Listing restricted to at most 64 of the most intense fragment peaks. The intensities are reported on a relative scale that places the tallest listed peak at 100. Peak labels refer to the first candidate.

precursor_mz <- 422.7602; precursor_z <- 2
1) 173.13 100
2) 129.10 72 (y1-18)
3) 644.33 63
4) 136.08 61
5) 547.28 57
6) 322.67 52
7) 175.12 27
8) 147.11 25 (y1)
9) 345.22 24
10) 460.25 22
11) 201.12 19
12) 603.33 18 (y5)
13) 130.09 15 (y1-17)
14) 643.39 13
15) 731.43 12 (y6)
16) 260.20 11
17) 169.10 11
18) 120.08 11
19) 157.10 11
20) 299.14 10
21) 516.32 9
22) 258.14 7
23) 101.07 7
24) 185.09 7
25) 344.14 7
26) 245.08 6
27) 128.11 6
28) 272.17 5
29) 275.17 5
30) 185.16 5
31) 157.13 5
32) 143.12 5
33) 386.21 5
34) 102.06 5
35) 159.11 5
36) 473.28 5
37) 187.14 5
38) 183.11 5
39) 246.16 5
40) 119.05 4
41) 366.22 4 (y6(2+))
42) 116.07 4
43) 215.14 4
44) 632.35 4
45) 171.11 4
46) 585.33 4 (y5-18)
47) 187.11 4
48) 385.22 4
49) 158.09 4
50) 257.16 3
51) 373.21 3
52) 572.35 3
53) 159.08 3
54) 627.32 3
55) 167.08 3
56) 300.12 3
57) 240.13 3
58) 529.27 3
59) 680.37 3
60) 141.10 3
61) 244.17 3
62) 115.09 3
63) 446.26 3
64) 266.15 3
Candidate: IKN(deam)ILDK, probability 20%; or IKN(deam)IIDK, probability 20%; or LSGIVDIK, probability 20%
Neutral mass: 843.506 Da

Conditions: The digestion used trypsin. These spectra were measured on Q Exactive HF.